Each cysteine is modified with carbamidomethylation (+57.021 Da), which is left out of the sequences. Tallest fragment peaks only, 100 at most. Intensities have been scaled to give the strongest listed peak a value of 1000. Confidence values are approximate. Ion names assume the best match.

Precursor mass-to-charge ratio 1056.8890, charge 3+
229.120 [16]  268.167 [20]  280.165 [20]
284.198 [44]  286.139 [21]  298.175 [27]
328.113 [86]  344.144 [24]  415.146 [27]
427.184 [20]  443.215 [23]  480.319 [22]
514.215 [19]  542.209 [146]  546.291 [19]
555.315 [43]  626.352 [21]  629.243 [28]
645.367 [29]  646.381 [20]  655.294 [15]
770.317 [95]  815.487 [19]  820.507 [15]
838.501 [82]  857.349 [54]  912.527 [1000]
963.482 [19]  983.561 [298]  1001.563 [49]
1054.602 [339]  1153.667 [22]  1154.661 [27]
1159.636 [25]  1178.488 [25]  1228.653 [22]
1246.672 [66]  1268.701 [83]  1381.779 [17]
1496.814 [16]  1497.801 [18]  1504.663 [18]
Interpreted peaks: internal-DI (229.12) | internal-VAP (268.17) | internal-PVT-H2O (280.17) | b3 (284.20) | internal-DVA (286.14) | internal-PVT (298.18) | internal-PDD (328.11) | internal-DID (344.14) | internal-SPDD (415.15) | internal-PDDV (427.18) | internal-DVDI (443.22) | b5 (480.32) | internal-PDDVD (542.21) | internal-PVTTGV (555.32) | y6 (645.37) | internal-PDDVDI (655.29) | b9 (838.50) | y9 (912.53) | y10 (983.56) | b10 (1001.56) | y11 (1054.60) | y12 (1153.67) | y12 isotope (1154.66) | b12 (1159.64) | b13-H2O (1228.65) | b13 (1246.67) | y13 (1268.70) | y14 (1381.78) | y15 (1496.81)
Ranking:
* LVAPVTTGVYSASPDDVDIDVAAPGLNAALTR (confidence 90%)
Modified residues: none; Theoretical neutral mass: 3167.6350 Da; Precursor error: +3.2 ppm; Share of listed intensity explained: 88%; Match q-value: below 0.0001; Measured neutral mass: 3167.645 Da

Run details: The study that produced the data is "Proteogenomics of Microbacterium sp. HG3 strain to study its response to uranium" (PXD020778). Source organism: Microbacterium sp. Experimental condition: strain: HG3. Peptides were generated by digestion with trypsin. The measurements were made on Q Exactive HF.